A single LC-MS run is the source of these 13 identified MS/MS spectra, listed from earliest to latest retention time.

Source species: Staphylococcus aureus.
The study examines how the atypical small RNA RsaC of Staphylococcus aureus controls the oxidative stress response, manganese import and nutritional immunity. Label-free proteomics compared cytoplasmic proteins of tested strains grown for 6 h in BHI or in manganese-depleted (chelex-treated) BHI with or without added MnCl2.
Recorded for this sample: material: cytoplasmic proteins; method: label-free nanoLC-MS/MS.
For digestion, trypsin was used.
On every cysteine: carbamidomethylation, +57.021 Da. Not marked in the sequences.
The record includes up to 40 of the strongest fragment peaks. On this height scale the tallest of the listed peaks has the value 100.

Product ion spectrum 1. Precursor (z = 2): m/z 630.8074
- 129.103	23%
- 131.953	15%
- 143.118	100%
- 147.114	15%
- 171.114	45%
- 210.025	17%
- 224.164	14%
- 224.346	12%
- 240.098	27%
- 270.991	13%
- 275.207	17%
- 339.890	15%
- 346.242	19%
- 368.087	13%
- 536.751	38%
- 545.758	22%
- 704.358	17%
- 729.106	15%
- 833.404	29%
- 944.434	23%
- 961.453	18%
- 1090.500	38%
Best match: AVEQEENDAKK (confidence 0.99)
Precursor mass error: +0.7 ppm; Explained intensity: 74%; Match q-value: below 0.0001; Protein's organism: Staphylococcus aureus
Identified fragments:
- 129.103	23% (y1-H2O)
- 131.953	15% (n/a)
- 143.118	100% (a2)
- 147.114	15% (y1)
- 171.114	45% (b2)
- 210.025	17% (n/a)
- 224.164	14% (n/a)
- 224.346	12% (n/a)
- 240.098	27% (n/a)
- 270.991	13% (n/a)
- 275.207	17% (y2)
- 339.890	15% (n/a)
- 346.242	19% (y3)
- 368.087	13% (n/a)
- 536.751	38% (y9-H2O++)
- 545.758	22% (y9++)
- 704.358	17% (y6)
- 729.106	15% (n/a)
- 833.404	29% (y7)
- 944.434	23% (y8-NH3)
- 961.453	18% (y8)
- 1090.500	38% (y9)

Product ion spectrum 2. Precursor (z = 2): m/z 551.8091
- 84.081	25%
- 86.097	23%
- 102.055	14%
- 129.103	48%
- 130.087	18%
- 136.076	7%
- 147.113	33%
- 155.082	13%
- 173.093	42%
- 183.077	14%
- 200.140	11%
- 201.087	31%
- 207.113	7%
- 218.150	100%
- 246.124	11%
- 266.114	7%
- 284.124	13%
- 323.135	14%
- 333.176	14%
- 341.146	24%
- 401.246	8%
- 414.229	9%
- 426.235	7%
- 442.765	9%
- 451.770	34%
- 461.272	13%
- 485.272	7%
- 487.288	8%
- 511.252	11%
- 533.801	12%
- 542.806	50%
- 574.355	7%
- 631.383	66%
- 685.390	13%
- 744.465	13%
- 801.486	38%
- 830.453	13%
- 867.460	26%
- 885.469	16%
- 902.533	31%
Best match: EATGLGLKDAK (confidence 0.99)
Precursor mass error: +0.6 ppm; Explained intensity: 86%; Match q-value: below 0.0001; Protein's organism: Staphylococcus aureus
Identified fragments:
- 84.081	25% (K-NH3 immonium)
- 86.097	23% (L/I immonium)
- 102.055	14% (a1)
- 129.103	48% (y1-H2O)
- 130.087	18% (y1-NH3)
- 136.076	7% (n/a)
- 147.113	33% (y1)
- 155.082	13% (n/a)
- 173.093	42% (a2)
- 183.077	14% (b2-H2O)
- 200.140	11% (y2-H2O)
- 201.087	31% (b2)
- 207.113	7% (n/a)
- 218.150	100% (y2)
- 246.124	11% (n/a)
- 266.114	7% (n/a)
- 284.124	13% (b3-H2O)
- 323.135	14% (n/a)
- 333.176	14% (y3)
- 341.146	24% (b4-H2O)
- 401.246	8% (y8++)
- 414.229	9% (n/a)
- 426.235	7% (n/a)
- 442.765	9% (y9-H2O++)
- 451.770	34% (y9++)
- 461.272	13% (y4)
- 485.272	7% (n/a)
- 487.288	8% (y10++)
- 511.252	11% (b6-H2O)
- 533.801	12% (n/a)
- 542.806	50% (precursor-H2O++)
- 574.355	7% (y5)
- 631.383	66% (y6)
- 685.390	13% (n/a)
- 744.465	13% (y7)
- 801.486	38% (y8)
- 830.453	13% (n/a)
- 867.460	26% (b9-H2O)
- 885.469	16% (b9)
- 902.533	31% (y9)

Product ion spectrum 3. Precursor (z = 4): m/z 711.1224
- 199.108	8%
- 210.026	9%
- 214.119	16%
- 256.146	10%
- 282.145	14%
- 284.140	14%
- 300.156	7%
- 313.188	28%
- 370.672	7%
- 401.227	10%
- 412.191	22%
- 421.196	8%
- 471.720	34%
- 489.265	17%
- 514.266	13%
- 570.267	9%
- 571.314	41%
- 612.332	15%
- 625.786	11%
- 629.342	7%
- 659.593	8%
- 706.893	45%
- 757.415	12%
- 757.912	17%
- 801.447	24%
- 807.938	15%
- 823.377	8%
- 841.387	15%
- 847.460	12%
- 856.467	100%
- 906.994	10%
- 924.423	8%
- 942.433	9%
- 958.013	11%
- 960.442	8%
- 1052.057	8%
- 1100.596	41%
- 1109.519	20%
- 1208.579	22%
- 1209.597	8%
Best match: VAPWGTQSTTTPTTPSKPTTPSKPSTGK (confidence 0.90)
Precursor mass error: +1.7 ppm; Explained intensity: 65%; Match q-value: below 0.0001
Identified fragments:
- 199.108	8% (int(TP))
- 210.026	9% (n/a)
- 214.119	16% (n/a)
- 256.146	10% (int(PW-CO))
- 282.145	14% (int(TTP-H2O))
- 284.140	14% (int(PW))
- 300.156	7% (int(TTP))
- 313.188	28% (int(PSK))
- 370.672	7% (n/a)
- 401.227	10% (y8++)
- 412.191	22% (n/a)
- 421.196	8% (n/a)
- 471.720	34% (n/a)
- 489.265	17% (y5)
- 514.266	13% (n/a)
- 570.267	9% (int(PWGTQ))
- 571.314	41% (y17+++)
- 612.332	15% (int(PTTPSK))
- 625.786	11% (n/a)
- 629.342	7% (n/a)
- 659.593	8% (n/a)
- 706.893	45% (y14++)
- 757.415	12% (y15++)
- 757.912	17% (y15++ M+1)
- 801.447	24% (y8)
- 807.938	15% (y16++)
- 823.377	8% (n/a)
- 841.387	15% (n/a)
- 847.460	12% (y17-H2O++)
- 856.467	100% (y17++)
- 906.994	10% (y18++)
- 924.423	8% (n/a)
- 942.433	9% (n/a)
- 958.013	11% (n/a)
- 960.442	8% (n/a)
- 1052.057	8% (n/a)
- 1100.596	41% (y11)
- 1109.519	20% (n/a)
- 1208.579	22% (n/a)
- 1209.597	8% (b12-H2O)

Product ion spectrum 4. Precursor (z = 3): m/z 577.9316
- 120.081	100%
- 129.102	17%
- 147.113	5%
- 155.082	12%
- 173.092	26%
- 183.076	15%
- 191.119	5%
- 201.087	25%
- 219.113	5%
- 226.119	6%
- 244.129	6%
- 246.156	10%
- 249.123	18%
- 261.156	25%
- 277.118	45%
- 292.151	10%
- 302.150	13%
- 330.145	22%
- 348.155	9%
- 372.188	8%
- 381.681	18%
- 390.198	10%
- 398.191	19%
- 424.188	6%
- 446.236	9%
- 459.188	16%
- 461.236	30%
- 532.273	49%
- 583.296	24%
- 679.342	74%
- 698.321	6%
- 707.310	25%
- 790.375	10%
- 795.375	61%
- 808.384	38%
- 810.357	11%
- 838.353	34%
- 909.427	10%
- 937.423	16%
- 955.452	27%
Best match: SGERYNMVPDHAEAR (confidence 0.99)
Precursor mass error: -3.7 ppm; Explained intensity: 27%; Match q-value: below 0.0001; Protein's organism: Staphylococcus aureus
Identified fragments:
- 120.081	100% (n/a)
- 129.102	17% (n/a)
- 147.113	5% (n/a)
- 155.082	12% (n/a)
- 173.092	26% (n/a)
- 183.076	15% (n/a)
- 191.119	5% (n/a)
- 201.087	25% (n/a)
- 219.113	5% (n/a)
- 226.119	6% (n/a)
- 244.129	6% (n/a)
- 246.156	10% (y2)
- 249.123	18% (n/a)
- 261.156	25% (n/a)
- 277.118	45% (n/a)
- 292.151	10% (y5++)
- 302.150	13% (n/a)
- 330.145	22% (n/a)
- 348.155	9% (n/a)
- 372.188	8% (n/a)
- 381.681	18% (n/a)
- 390.198	10% (n/a)
- 398.191	19% (y7++)
- 424.188	6% (n/a)
- 446.236	9% (y4)
- 459.188	16% (n/a)
- 461.236	30% (n/a)
- 532.273	49% (n/a)
- 583.296	24% (y5)
- 679.342	74% (n/a)
- 698.321	6% (y6)
- 707.310	25% (b6)
- 790.375	10% (n/a)
- 795.375	61% (y7)
- 808.384	38% (n/a)
- 810.357	11% (a7)
- 838.353	34% (b7)
- 909.427	10% (a8)
- 937.423	16% (b8)
- 955.452	27% (n/a)
Probable co-eluting peptide: EAFEFAAENK/2 at m/z 578.27, with 147.113 y1 | 201.087 b2 | 261.156 y2 | 348.155 b3 | 390.198 y3 | 461.236 y4 | 532.273 y5 | 679.342 y6 | 808.384 y7 | 955.452 y8

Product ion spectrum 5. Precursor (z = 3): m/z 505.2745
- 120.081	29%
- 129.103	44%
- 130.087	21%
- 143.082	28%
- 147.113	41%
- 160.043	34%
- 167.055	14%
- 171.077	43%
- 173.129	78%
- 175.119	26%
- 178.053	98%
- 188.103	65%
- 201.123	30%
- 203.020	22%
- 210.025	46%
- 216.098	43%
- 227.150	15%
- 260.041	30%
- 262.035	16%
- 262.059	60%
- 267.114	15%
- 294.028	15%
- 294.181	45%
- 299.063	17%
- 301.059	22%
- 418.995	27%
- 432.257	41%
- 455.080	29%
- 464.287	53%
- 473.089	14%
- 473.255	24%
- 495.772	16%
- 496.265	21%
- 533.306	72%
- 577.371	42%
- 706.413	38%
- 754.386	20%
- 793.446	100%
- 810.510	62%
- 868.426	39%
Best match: RNPIGSENITGISR (confidence 0.90)
Precursor mass error: +0.5 ppm; Explained intensity: 13%; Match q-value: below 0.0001; Protein's organism: Staphylococcus aureus
Identified fragments:
- 120.081	29% (n/a)
- 129.103	44% (n/a)
- 130.087	21% (n/a)
- 143.082	28% (n/a)
- 147.113	41% (n/a)
- 160.043	34% (n/a)
- 167.055	14% (n/a)
- 171.077	43% (n/a)
- 173.129	78% (n/a)
- 175.119	26% (y1)
- 178.053	98% (n/a)
- 188.103	65% (n/a)
- 201.123	30% (n/a)
- 203.020	22% (n/a)
- 210.025	46% (n/a)
- 216.098	43% (n/a)
- 227.150	15% (n/a)
- 260.041	30% (n/a)
- 262.035	16% (n/a)
- 262.059	60% (n/a)
- 267.114	15% (n/a)
- 294.028	15% (n/a)
- 294.181	45% (n/a)
- 299.063	17% (n/a)
- 301.059	22% (n/a)
- 418.995	27% (n/a)
- 432.257	41% (y4)
- 455.080	29% (n/a)
- 464.287	53% (n/a)
- 473.089	14% (n/a)
- 473.255	24% (n/a)
- 495.772	16% (n/a)
- 496.265	21% (n/a)
- 533.306	72% (y5)
- 577.371	42% (n/a)
- 706.413	38% (n/a)
- 754.386	20% (b7)
- 793.446	100% (n/a)
- 810.510	62% (n/a)
- 868.426	39% (b8)
Probable co-eluting peptide: NTSEIGLFK/2 at m/z 504.77, with 147.113 y1 | 216.098 b2 | 294.181 y2 | 464.287 y4 | 577.371 y5 | 706.413 y6 | 793.446 y7

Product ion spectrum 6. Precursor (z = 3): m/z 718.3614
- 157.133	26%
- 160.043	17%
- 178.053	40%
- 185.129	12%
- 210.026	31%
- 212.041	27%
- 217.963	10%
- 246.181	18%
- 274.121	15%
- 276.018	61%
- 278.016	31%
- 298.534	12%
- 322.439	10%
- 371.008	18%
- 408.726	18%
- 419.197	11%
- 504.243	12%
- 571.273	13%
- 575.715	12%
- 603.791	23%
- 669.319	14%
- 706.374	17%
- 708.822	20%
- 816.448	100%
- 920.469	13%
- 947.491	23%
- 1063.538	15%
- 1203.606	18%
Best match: ADKSNPSHIGAQMPGSVTEVK (confidence 0.90)
Precursor mass error: +1.9 ppm; Explained intensity: 39%; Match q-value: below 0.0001; Protein's organism: Staphylococcus aureus
Identified fragments:
- 157.133	26% (n/a)
- 160.043	17% (n/a)
- 178.053	40% (n/a)
- 185.129	12% (n/a)
- 210.026	31% (n/a)
- 212.041	27% (n/a)
- 217.963	10% (n/a)
- 246.181	18% (y2)
- 274.121	15% (n/a)
- 276.018	61% (n/a)
- 278.016	31% (n/a)
- 298.534	12% (n/a)
- 322.439	10% (n/a)
- 371.008	18% (n/a)
- 408.726	18% (y8++)
- 419.197	11% (b8++)
- 504.243	12% (b10++)
- 571.273	13% (int(PGSVTE))
- 575.715	12% (n/a)
- 603.791	23% (b12++)
- 669.319	14% (b13++)
- 706.374	17% (n/a)
- 708.822	20% (n/a)
- 816.448	100% (y8)
- 920.469	13% (n/a)
- 947.491	23% (y9)
- 1063.538	15% (n/a)
- 1203.606	18% (y12)

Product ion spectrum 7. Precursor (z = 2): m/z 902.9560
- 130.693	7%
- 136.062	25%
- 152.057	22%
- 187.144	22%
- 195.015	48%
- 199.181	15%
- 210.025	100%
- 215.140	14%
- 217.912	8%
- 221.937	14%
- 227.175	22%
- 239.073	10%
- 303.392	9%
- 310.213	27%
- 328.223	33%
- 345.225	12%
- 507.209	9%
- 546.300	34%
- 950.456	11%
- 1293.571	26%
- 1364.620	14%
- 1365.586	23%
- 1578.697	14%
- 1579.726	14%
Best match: LITIADNNCMISNAVR (confidence 0.90)
Precursor mass error: +0.2 ppm; Explained intensity: 34%; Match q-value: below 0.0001
Identified fragments:
- 130.693	7% (n/a)
- 136.062	25% (n/a)
- 152.057	22% (n/a)
- 187.144	22% (n/a)
- 195.015	48% (n/a)
- 199.181	15% (a2)
- 210.025	100% (n/a)
- 215.140	14% (n/a)
- 217.912	8% (n/a)
- 221.937	14% (n/a)
- 227.175	22% (b2)
- 239.073	10% (n/a)
- 303.392	9% (n/a)
- 310.213	27% (b3-H2O)
- 328.223	33% (b3)
- 345.225	12% (y3)
- 507.209	9% (n/a)
- 546.300	34% (y5)
- 950.456	11% (y8)
- 1293.571	26% (y11)
- 1364.620	14% (n/a)
- 1365.586	23% (n/a)
- 1578.697	14% (n/a)
- 1579.726	14% (n/a)

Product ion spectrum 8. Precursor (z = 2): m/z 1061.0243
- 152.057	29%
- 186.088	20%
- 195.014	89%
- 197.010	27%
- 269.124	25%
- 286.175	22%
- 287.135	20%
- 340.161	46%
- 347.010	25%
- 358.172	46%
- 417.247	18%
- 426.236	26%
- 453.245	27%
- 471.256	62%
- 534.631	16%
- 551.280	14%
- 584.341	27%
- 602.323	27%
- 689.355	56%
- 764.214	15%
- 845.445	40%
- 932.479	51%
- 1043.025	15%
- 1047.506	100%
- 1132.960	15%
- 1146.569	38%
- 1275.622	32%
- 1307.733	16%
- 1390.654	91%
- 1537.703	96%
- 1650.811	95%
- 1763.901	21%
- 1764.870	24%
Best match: GQTAILFDEVDSGVSGQAAQK (confidence 0.99)
Precursor mass error: -2.1 ppm; Explained intensity: 76%; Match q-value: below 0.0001
Identified fragments:
- 152.057	29% (n/a)
- 186.088	20% (b2)
- 195.014	89% (n/a)
- 197.010	27% (n/a)
- 269.124	25% (b3-H2O)
- 286.175	22% (int(TAI))
- 287.135	20% (b3)
- 340.161	46% (b4-H2O)
- 347.010	25% (n/a)
- 358.172	46% (b4)
- 417.247	18% (y4)
- 426.236	26% (n/a)
- 453.245	27% (b5-H2O)
- 471.256	62% (b5)
- 534.631	16% (n/a)
- 551.280	14% (n/a)
- 584.341	27% (b6)
- 602.323	27% (y6)
- 689.355	56% (y7)
- 764.214	15% (n/a)
- 845.445	40% (y9)
- 932.479	51% (y10)
- 1043.025	15% (n/a)
- 1047.506	100% (y11)
- 1132.960	15% (n/a)
- 1146.569	38% (y12)
- 1275.622	32% (y13)
- 1307.733	16% (n/a)
- 1390.654	91% (y14)
- 1537.703	96% (y15)
- 1650.811	95% (y16)
- 1763.901	21% (y17)
- 1764.870	24% (n/a)

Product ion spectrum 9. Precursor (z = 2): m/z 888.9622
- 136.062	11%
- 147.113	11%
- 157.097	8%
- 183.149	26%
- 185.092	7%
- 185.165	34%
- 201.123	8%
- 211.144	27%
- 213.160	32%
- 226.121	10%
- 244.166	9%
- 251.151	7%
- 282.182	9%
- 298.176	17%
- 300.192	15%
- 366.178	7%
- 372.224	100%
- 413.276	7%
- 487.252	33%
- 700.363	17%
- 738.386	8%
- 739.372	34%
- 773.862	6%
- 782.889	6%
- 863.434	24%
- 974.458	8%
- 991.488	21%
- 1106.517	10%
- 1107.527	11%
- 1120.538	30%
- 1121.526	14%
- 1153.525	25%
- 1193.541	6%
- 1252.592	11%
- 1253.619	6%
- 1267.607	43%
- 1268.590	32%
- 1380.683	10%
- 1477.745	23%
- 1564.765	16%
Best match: VLSPLFEQYNVDPQK (confidence 0.99)
Precursor mass error: +0.3 ppm; Explained intensity: 77%; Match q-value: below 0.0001
Identified fragments:
- 136.062	11% (n/a)
- 147.113	11% (y1)
- 157.097	8% (int(SP-CO))
- 183.149	26% (int(PL-CO))
- 185.092	7% (int(SP))
- 185.165	34% (a2)
- 201.123	8% (int(LS))
- 211.144	27% (int(PL))
- 213.160	32% (b2)
- 226.121	10% (int(PQ))
- 244.166	9% (n/a)
- 251.151	7% (n/a)
- 282.182	9% (b3-H2O)
- 298.176	17% (int(LSP))
- 300.192	15% (b3)
- 366.178	7% (n/a)
- 372.224	100% (y3)
- 413.276	7% (n/a)
- 487.252	33% (y4)
- 700.363	17% (y6)
- 738.386	8% (n/a)
- 739.372	34% (y12++)
- 773.862	6% (n/a)
- 782.889	6% (y13++)
- 863.434	24% (y7)
- 974.458	8% (y8-NH3)
- 991.488	21% (y8)
- 1106.517	10% (n/a)
- 1107.527	11% (n/a)
- 1120.538	30% (y9)
- 1121.526	14% (n/a)
- 1153.525	25% (n/a)
- 1193.541	6% (n/a)
- 1252.592	11% (n/a)
- 1253.619	6% (n/a)
- 1267.607	43% (y10)
- 1268.590	32% (n/a)
- 1380.683	10% (y11)
- 1477.745	23% (y12)
- 1564.765	16% (y13)

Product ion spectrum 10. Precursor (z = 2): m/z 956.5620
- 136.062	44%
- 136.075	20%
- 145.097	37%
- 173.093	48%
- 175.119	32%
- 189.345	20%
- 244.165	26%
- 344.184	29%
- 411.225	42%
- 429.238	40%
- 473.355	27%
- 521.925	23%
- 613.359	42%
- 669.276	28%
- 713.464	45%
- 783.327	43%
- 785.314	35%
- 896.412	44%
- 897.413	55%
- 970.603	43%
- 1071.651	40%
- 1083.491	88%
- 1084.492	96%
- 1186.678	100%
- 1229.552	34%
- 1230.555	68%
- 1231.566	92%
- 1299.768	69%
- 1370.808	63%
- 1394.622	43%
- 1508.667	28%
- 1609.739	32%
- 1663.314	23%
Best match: VVTELALDTGTVSPLLKR (confidence 0.90)
Precursor mass error: +2.8 ppm; Explained intensity: 36%; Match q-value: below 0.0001; Protein's organism: Staphylococcus aureus
Identified fragments:
- 136.062	44% (n/a)
- 136.075	20% (n/a)
- 145.097	37% (n/a)
- 173.093	48% (n/a)
- 175.119	32% (y1)
- 189.345	20% (n/a)
- 244.165	26% (n/a)
- 344.184	29% (int(TEL))
- 411.225	42% (b4-H2O)
- 429.238	40% (b4)
- 473.355	27% (n/a)
- 521.925	23% (n/a)
- 613.359	42% (b6)
- 669.276	28% (n/a)
- 713.464	45% (y6)
- 783.327	43% (n/a)
- 785.314	35% (n/a)
- 896.412	44% (n/a)
- 897.413	55% (n/a)
- 970.603	43% (y9)
- 1071.651	40% (y10)
- 1083.491	88% (n/a)
- 1084.492	96% (n/a)
- 1186.678	100% (y11)
- 1229.552	34% (n/a)
- 1230.555	68% (n/a)
- 1231.566	92% (n/a)
- 1299.768	69% (y12)
- 1370.808	63% (y13)
- 1394.622	43% (n/a)
- 1508.667	28% (n/a)
- 1609.739	32% (n/a)
- 1663.314	23% (n/a)

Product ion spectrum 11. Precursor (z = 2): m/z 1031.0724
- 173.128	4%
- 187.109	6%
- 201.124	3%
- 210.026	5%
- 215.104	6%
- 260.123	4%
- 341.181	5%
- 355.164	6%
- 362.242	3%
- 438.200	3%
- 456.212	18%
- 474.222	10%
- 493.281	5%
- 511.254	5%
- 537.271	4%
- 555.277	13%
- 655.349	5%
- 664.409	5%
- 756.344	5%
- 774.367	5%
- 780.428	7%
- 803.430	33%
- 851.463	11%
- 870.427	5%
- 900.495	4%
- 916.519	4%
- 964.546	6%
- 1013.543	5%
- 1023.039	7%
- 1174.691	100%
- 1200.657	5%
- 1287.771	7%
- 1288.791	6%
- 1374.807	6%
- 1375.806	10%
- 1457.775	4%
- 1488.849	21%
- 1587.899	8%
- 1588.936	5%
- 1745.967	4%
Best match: DVTGTVNSIPLIASSIMSKK (confidence 0.99)
Precursor mass error: +5.6 ppm; Explained intensity: 72%; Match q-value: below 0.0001; Protein's organism: Staphylococcus aureus
Identified fragments:
- 173.128	4% (int(VT-CO))
- 187.109	6% (a2)
- 201.124	3% (int(VT))
- 210.026	5% (n/a)
- 215.104	6% (b2)
- 260.123	4% (int(TGT))
- 341.181	5% (n/a)
- 355.164	6% (b4-H2O)
- 362.242	3% (y3)
- 438.200	3% (n/a)
- 456.212	18% (b5-H2O)
- 474.222	10% (b5)
- 493.281	5% (y4)
- 511.254	5% (n/a)
- 537.271	4% (n/a)
- 555.277	13% (b6-H2O)
- 655.349	5% (n/a)
- 664.409	5% (n/a)
- 756.344	5% (b8-H2O)
- 774.367	5% (b8)
- 780.428	7% (y7)
- 803.430	33% (n/a)
- 851.463	11% (y8)
- 870.427	5% (b9-NH3)
- 900.495	4% (n/a)
- 916.519	4% (n/a)
- 964.546	6% (y9)
- 1013.543	5% (n/a)
- 1023.039	7% (n/a)
- 1174.691	100% (y11)
- 1200.657	5% (n/a)
- 1287.771	7% (y12)
- 1288.791	6% (n/a)
- 1374.807	6% (y13)
- 1375.806	10% (y13 M+1)
- 1457.775	4% (n/a)
- 1488.849	21% (y14)
- 1587.899	8% (y15)
- 1588.936	5% (n/a)
- 1745.967	4% (y17)
Probable co-eluting peptide: AAINENTAAVLVEPIQGEAGINIPPEGYLK/3 at m/z 1031.22, with 803.430 y7 | 916.519 y8 | 1200.657 y11 | 1457.775 y14

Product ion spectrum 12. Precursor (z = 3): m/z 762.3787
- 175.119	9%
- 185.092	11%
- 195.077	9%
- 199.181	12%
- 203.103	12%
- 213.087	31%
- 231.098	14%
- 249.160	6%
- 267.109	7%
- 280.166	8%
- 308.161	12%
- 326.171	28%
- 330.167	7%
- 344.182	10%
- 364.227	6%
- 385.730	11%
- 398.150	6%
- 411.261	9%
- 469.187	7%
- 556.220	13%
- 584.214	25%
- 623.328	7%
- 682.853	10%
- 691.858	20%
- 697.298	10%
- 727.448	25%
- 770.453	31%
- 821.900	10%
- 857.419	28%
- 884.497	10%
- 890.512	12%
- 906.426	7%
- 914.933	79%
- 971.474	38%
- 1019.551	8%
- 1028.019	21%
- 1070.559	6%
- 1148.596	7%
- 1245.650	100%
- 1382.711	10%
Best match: ETLIDAMEHPEEYPQLTIR (confidence 0.99)
Precursor mass error: +4.3 ppm; Explained intensity: 74%; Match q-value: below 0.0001; Protein's organism: Staphylococcus aureus
Identified fragments:
- 175.119	9% (y1)
- 185.092	11% (n/a)
- 195.077	9% (n/a)
- 199.181	12% (n/a)
- 203.103	12% (a2)
- 213.087	31% (b2-H2O)
- 231.098	14% (b2)
- 249.160	6% (n/a)
- 267.109	7% (int(EH))
- 280.166	8% (n/a)
- 308.161	12% (n/a)
- 326.171	28% (b3-H2O)
- 330.167	7% (n/a)
- 344.182	10% (b3)
- 364.227	6% (y6++)
- 385.730	11% (n/a)
- 398.150	6% (int(MEH))
- 411.261	9% (n/a)
- 469.187	7% (int(AMEH))
- 556.220	13% (n/a)
- 584.214	25% (n/a)
- 623.328	7% (y10++)
- 682.853	10% (y11-H2O++)
- 691.858	20% (y11++)
- 697.298	10% (n/a)
- 727.448	25% (y6)
- 770.453	31% (n/a)
- 821.900	10% (y13++)
- 857.419	28% (y14++)
- 884.497	10% (n/a)
- 890.512	12% (y7)
- 906.426	7% (y15-NH3++)
- 914.933	79% (y15++)
- 971.474	38% (y16++)
- 1019.551	8% (y8)
- 1028.019	21% (y17++)
- 1070.559	6% (n/a)
- 1148.596	7% (y9)
- 1245.650	100% (y10)
- 1382.711	10% (y11)

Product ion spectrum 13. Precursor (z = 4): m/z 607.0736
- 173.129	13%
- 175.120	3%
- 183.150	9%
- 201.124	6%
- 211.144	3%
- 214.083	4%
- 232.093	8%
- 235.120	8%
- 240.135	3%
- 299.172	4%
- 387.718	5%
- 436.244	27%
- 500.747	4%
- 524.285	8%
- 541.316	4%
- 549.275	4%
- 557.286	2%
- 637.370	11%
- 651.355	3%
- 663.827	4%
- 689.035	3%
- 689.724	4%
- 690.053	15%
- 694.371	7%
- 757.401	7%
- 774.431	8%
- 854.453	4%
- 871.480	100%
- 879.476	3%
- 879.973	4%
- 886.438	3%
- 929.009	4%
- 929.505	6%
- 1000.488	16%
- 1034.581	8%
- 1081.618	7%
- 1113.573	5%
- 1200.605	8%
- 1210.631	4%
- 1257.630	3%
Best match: SGSIENPREFINPLPHISYVR (confidence 0.90)
Precursor mass error: +4.2 ppm; Explained intensity: 71%; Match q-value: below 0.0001; Protein's organism: Staphylococcus aureus
Identified fragments:
- 173.129	13% (int(SI-CO))
- 175.120	3% (y1)
- 183.150	9% (int(PL-CO))
- 201.124	6% (int(SI))
- 211.144	3% (int(PL))
- 214.083	4% (b3-H2O)
- 232.093	8% (b3)
- 235.120	8% (int(PH))
- 240.135	3% (n/a)
- 299.172	4% (n/a)
- 387.718	5% (y6++)
- 436.244	27% (y7++)
- 500.747	4% (n/a)
- 524.285	8% (y4)
- 541.316	4% (y9++)
- 549.275	4% (n/a)
- 557.286	2% (n/a)
- 637.370	11% (y5)
- 651.355	3% (y16+++)
- 663.827	4% (b12-H2O++)
- 689.035	3% (n/a)
- 689.724	4% (n/a)
- 690.053	15% (n/a)
- 694.371	7% (y17+++)
- 757.401	7% (y6-NH3)
- 774.431	8% (y6)
- 854.453	4% (y7-NH3)
- 871.480	100% (y7)
- 879.476	3% (n/a)
- 879.973	4% (n/a)
- 886.438	3% (b16-NH3++)
- 929.009	4% (n/a)
- 929.505	6% (n/a)
- 1000.488	16% (n/a)
- 1034.581	8% (n/a)
- 1081.618	7% (y9)
- 1113.573	5% (n/a)
- 1200.605	8% (n/a)
- 1210.631	4% (n/a)
- 1257.630	3% (n/a)